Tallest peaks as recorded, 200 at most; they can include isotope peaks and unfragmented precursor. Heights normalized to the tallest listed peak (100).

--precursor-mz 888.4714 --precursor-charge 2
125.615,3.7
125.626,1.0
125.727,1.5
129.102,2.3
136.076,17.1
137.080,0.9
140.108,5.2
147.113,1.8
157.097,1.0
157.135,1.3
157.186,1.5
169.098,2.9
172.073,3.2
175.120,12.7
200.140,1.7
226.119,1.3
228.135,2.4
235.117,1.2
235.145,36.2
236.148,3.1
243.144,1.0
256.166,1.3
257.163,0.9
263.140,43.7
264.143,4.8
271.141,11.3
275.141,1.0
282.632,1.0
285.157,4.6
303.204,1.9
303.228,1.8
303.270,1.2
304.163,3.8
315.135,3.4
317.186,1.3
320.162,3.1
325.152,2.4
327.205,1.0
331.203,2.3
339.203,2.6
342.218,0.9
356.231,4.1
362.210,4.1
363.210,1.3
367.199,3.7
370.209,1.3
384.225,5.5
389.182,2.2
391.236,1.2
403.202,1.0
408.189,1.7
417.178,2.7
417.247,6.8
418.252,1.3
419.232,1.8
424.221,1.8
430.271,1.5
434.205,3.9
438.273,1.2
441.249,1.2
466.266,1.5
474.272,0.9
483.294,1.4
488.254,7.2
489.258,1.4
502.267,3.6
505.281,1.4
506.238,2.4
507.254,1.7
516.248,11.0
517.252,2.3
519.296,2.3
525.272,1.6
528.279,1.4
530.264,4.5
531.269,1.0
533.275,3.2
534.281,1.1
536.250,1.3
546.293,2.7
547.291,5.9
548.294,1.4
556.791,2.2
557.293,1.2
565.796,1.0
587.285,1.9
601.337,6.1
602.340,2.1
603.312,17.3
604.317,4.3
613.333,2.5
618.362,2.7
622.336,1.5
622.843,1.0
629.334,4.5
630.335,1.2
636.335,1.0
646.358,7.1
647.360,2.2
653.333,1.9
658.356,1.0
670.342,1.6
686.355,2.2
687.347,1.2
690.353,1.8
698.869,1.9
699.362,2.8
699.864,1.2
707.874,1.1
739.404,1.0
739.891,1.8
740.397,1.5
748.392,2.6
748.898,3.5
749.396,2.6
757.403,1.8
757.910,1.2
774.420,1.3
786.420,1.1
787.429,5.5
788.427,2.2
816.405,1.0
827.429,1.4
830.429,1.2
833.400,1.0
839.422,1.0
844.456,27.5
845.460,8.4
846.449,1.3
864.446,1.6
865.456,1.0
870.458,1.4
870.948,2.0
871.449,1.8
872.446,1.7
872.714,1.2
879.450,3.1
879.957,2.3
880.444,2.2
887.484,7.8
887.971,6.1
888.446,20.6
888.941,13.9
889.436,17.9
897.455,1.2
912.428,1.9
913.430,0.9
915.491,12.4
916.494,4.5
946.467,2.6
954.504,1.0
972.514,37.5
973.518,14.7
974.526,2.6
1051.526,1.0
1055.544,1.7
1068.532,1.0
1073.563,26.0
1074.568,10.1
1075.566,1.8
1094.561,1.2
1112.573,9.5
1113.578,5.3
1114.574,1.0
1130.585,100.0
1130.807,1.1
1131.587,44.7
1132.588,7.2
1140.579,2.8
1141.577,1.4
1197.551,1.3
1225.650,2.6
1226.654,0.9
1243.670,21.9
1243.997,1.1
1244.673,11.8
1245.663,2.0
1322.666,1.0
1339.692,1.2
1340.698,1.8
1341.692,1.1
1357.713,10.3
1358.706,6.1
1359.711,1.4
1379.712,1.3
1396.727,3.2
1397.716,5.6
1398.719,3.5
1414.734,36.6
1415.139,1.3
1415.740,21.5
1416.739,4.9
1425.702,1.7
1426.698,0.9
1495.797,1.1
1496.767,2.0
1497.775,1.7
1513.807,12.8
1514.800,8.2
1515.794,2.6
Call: VYVGNLGTGAGK(prop)GELER
P(correct): 90%
Formula: C77H126N22O26
Precursor mass error: +3.9 ppm
Matched intensity: 76%
Peaks accounted for: 175.120 y1 +R, 304.163 y2 +E, 417.247 y3 +L, 546.293 y4 +E, 603.312 y5 +G, 787.429 y6 +K(prop), 844.456 y7 +G, 915.491 y8 +A, 972.514 y9 +G, 1073.563 y10 +T, 1130.585 y11 +G, 565.796 y11++, 1243.670 y12 +L, 622.336 y12++, 1357.713 y13 +N, 1414.734 y14 +G, 707.874 y14++, 1513.807 y15 +V, 757.403 y15++, 263.140 b2 +VY, 362.210 b3 +V, 419.232 b4 +G, 533.275 b5 +N, 646.358 b6 +L, 528.279 y4-H2O, 827.429 y7-NH3, 954.504 y9-H2O, 1055.544 y10-H2O, 1112.573 y11-H2O, 556.791 y11-H2O++, 1225.650 y12-H2O, 613.333 y12-H2O++, 1339.692 y13-H2O, 1396.727 y14-H2O, 1397.716 y14-NH3, 698.869 y14-H2O++, 699.362 y14-NH3++, 1495.797 y15-H2O, 1496.767 y15-NH3, 748.898 y15-NH3++, 830.429 y16-NH3++, 516.248 b5-NH3, 629.334 b6-NH3, 686.355 b7-NH3, 786.420 b8-H2O, 235.145 a2, 391.236 a4, 505.281 a5, 618.362 a6, 129.102 int VG-CO, 157.097 int VG, 172.073 int GN, 200.140 int NL-CO, 228.135 int NL, 271.141 int VGN, 285.157 int GNL, 320.162 int YVG, 370.209 int GAGK(prop), 384.225 int VGNL, 434.205 int YVGN, 136.076 imm Y, 137.080 imm Y isotope, 236.148 a2 isotope, 264.143 b2 isotope, 363.210 b3 isotope, 418.252 y3 isotope, 517.252 b5-NH3 isotope, 534.281 b5 isotope, 557.293 y11-H2O++ isotope, 604.317 y5 isotope, 622.843 y12++ isotope, 630.335 b6-NH3 isotope, 647.360 b6 isotope, 699.864 y14-NH3++ isotope, 749.396 y15-NH3++ isotope, 757.910 y15++ isotope, 788.427 y6 isotope, 845.460 y7 isotope, 916.494 y8 isotope, 973.518 y9 isotope, 974.526 y9 2nd isotope, 1074.568 y10 isotope, 1075.566 y10 2nd isotope, 1113.578 y11-H2O isotope, 1114.574 y11-H2O 2nd isotope, 1131.587 y11 isotope, 1132.588 y11 2nd isotope, 1226.654 y12-H2O isotope, 1244.673 y12 isotope, 1340.698 y13-H2O isotope, 1341.692 y13-H2O 2nd isotope, 1358.706 y13 isotope, 1359.711 y13 2nd isotope, 1398.719 y14-NH3 isotope, 1415.740 y14 isotope, 1416.739 y14 2nd isotope, 1497.775 y15-NH3 isotope, 1514.800 y15 isotope, 1515.794 y15 2nd isotope

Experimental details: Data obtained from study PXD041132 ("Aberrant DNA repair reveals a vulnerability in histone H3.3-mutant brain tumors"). The sample is from Homo sapiens. The sample: strain: U2OS; material: cells (histone gel bands from total extract). Proteolysis was carried out with trypsin. The measurements used Q Exactive HF as the mass spectrometer and HCD for fragmentation.